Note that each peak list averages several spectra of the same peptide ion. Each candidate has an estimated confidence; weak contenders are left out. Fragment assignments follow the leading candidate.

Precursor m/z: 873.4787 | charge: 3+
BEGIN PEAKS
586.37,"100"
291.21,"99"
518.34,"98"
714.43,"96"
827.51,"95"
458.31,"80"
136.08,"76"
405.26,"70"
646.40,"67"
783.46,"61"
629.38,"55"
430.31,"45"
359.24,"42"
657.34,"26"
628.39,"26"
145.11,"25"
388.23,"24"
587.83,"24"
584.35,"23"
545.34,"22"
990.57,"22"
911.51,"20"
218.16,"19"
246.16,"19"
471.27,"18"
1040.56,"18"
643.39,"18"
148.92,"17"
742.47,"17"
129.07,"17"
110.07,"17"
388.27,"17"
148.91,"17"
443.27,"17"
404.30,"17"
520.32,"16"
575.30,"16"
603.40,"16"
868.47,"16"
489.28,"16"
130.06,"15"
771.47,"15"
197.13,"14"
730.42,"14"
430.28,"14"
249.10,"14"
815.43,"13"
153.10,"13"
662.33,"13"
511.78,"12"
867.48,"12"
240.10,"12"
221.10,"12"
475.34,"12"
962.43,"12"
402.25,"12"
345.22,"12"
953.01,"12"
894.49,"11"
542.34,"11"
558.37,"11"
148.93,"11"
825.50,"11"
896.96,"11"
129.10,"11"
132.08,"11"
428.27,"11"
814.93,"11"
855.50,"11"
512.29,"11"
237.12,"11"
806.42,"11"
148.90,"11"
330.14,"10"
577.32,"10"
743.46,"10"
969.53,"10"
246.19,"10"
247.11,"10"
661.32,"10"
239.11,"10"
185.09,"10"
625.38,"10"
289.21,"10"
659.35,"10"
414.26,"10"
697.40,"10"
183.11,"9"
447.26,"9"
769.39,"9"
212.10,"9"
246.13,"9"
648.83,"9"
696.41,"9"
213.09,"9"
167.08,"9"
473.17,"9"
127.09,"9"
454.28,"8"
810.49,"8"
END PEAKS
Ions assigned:
291.21  y1
405.26  y2
518.34  y3
646.40  y4
783.46  y5
911.51  y6
1040.56  y7
577.32  y8²⁺
657.34  y9²⁺
814.93  y12²⁺
953.01  y14²⁺
246.16  b1
359.24  b2
458.31  b3
586.37  b4
714.43  b5
827.51  b6
990.57  b7
388.23  y2-NH3
628.39  y4-H2O
629.38  y4-NH3
894.49  y6-NH3
511.78  y7-H2O²⁺
648.83  y9-NH3²⁺
806.42  y12-NH3²⁺
696.41  b5-H2O
697.40  b5-NH3
810.49  b6-NH3
218.16  a1
430.31  a3
558.37  a4
867.48  prec-H2O³⁺
110.07  Imm-H
136.08  Imm-Y
145.11  whole tag
815.43  y12²⁺ 13C
First choice: [iTRAQ4plex]-TLVQQLYTTLC[Carbamidomethyl]IEQHQLNK[iTRAQ4plex]
Certainty: very strong, 99%
Alternatives: none
Modified residues: an iTRAQ 4-plex tag on the N-terminus, carbamidomethylation on C11 and an iTRAQ 4-plex tag on K19 | Formula: C110[13C]6H192N30[15N]2O34S | Monoisotopic mass: 2617.4141 Da | Intensity explained: 62% | Backbone bonds with an ion: 16 of 18 | Residues whose order the peaks leave open: T8-L10

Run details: Sampled organism(s): Plasmodium falciparum. Method used for fragmentation: HCD.